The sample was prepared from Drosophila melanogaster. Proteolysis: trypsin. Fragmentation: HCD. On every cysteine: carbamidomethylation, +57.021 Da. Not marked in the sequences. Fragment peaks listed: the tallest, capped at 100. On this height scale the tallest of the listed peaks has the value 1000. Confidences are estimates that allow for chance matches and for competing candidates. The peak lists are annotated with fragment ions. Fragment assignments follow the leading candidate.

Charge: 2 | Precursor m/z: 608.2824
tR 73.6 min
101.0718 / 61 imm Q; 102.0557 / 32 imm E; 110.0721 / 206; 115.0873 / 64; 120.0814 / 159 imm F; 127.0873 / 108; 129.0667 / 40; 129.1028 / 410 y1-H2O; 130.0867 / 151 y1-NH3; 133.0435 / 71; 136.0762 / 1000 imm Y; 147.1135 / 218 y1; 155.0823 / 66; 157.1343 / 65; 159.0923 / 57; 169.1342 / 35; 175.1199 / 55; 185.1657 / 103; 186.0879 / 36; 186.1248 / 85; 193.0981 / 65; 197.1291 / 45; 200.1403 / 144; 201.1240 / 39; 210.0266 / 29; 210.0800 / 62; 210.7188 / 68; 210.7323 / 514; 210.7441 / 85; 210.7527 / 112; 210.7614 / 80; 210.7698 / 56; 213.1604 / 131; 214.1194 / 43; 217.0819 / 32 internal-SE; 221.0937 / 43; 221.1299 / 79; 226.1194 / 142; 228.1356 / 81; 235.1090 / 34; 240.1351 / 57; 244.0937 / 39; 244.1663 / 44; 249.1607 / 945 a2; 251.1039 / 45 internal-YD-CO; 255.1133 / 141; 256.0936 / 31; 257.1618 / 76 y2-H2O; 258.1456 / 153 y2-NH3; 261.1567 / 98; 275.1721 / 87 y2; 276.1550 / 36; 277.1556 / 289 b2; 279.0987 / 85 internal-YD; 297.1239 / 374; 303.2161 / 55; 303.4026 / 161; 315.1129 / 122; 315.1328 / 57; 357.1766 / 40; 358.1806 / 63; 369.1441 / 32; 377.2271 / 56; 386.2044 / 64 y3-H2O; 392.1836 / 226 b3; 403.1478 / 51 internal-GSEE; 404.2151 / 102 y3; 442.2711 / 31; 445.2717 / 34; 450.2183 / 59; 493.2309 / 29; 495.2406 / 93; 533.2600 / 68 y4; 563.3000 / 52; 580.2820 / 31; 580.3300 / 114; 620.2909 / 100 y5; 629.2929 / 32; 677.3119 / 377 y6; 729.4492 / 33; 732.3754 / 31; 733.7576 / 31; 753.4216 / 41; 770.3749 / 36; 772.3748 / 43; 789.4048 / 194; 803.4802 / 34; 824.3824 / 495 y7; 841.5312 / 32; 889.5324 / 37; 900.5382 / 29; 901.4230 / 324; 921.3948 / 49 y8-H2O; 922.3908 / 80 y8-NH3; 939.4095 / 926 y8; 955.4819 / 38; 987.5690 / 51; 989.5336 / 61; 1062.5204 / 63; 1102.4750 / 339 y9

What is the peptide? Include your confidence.
IYDFGSEEQK 0.99

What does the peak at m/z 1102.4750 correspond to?
That's y9 at m/z 1102.4750, in other words the last 9 residues (YDFGSEEQK), charge 1+.

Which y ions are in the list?
y1, y2, y3, y4, y5, y6, y7, y8 and y9.